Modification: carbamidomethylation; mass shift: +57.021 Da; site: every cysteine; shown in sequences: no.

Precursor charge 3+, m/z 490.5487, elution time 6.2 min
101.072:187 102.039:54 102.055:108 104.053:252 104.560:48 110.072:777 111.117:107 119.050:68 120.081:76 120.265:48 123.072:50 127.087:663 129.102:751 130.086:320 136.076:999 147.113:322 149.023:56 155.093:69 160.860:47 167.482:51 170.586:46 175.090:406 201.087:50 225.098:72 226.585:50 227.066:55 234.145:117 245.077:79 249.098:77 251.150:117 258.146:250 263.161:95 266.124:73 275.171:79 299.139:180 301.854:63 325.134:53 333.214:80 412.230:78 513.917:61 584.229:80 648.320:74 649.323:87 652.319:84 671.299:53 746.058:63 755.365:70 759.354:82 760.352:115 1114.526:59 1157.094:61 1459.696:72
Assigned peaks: 101.072 = immonium Q; 102.055 = immonium E; 104.053 = immonium M; 110.072 = immonium H; 129.102 = y1-H2O; 130.086 = y1-NH3; 147.113 = y1; 258.146 = y2-NH3; 263.161 = y4(2+); 275.171 = y2; 412.230 = y3; 584.229 = b5; 755.365 = y6
Putative peptide: TSHEEMDDLHQK, probability 0.99
Modified residues: none
Molecular formula: C59H92N18O24S
Theoretical neutral mass: 1468.6253 Da
Error: -0.7 ppm
Matched intensity: 42%
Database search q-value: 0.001
Protein: GRIP and coiled-coil domain-containing protein 2 (Gcc2, Q8CHG3)
Species: Mus musculus
Stretches of unproven order: T1-E5

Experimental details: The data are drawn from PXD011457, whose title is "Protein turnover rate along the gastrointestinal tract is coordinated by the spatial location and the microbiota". Organism: Mus musculus. Conditions of this sample: fraction: SAX fraction pH 3. Proteins were cut into peptides with trypsin. MS/MS fragmentation: HCD.